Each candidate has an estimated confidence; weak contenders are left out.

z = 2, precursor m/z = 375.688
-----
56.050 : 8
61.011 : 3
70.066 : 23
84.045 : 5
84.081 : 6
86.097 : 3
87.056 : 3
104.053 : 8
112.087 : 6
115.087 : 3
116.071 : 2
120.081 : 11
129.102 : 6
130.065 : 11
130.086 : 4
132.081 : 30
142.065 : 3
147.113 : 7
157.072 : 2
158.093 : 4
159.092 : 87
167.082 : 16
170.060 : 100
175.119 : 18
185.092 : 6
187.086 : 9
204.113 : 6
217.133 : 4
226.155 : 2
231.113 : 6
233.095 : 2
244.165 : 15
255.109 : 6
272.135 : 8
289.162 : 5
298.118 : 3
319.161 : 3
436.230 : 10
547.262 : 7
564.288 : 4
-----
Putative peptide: no reliable match
Observed mass: 749.361 Da

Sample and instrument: The digest was prepared with trypsin. Spectra were acquired by HCD fragmentation.